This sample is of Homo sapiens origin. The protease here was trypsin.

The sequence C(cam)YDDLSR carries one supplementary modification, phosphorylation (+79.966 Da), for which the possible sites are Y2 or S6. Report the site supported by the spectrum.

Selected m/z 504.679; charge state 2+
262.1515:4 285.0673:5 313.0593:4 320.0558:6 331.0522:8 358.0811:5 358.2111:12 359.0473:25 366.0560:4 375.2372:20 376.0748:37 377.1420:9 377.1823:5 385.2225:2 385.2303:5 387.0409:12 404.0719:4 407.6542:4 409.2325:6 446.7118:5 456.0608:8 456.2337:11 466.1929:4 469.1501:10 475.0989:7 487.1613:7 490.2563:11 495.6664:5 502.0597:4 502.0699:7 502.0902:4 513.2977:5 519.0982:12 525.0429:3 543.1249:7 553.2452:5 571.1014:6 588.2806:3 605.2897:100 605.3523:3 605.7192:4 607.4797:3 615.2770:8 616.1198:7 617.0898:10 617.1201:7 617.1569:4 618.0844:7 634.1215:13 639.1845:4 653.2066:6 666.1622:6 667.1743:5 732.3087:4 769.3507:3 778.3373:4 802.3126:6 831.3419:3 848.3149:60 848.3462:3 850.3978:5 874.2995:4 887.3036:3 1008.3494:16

Compatible with y_3+ at 375.2372, y_5+ at 605.2897 and b_4+ at 634.1215: Y2. Not compatible: S6. The modification is on Y2: C(cam)Y(ph)DDLSR.

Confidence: 0.99
Explained peaks: y_2+ +SR at 262.1515, y_3+ +L at 375.2372, y_4+ +D at 490.2563, y_5+ +D at 605.2897, y_6+ +Y(ph) at 848.3149, b_2+ +C(cam)Y(ph) at 404.0719, b_3+ +D at 519.0982, b_4+ +D at 634.1215, y_3-NH3+ at 358.2111, b_4-H2O+ at 616.1198, a_2+ at 376.0748, precursor-H2O++ at 495.6664, precursor+ at 1008.3494